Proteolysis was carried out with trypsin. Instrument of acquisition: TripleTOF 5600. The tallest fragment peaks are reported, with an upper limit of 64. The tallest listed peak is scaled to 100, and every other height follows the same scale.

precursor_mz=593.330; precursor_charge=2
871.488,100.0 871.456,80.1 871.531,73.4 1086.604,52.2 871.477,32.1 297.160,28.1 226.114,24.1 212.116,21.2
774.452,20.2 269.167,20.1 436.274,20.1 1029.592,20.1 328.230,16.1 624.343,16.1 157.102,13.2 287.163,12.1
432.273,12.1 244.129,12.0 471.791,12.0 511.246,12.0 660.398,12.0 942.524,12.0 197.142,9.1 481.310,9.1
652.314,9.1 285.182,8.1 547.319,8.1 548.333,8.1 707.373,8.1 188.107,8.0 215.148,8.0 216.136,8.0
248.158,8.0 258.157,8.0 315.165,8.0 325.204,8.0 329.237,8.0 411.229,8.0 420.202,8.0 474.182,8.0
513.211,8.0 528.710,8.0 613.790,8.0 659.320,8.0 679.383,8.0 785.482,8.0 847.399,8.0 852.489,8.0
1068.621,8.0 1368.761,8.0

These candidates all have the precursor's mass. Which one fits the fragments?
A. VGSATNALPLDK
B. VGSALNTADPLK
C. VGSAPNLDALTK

VGSAPNLDALTK, listed as C.

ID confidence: high
Peak annotations: 157.102 b2+ | 216.136 a3+ | 226.114 b3-H2O+ | 244.129 b3+ | 248.158 y2+ | 297.160 b4-H2O+ | 315.165 b4+ | 432.273 y4+ | 511.246 int. PNLDA | 547.319 y5+ | 624.343 int. PNLDAL | 660.398 y6+ | 774.452 y7+ | 871.488 y8+ | 942.524 y9+ | 1029.592 y10+ | 1086.604 y11+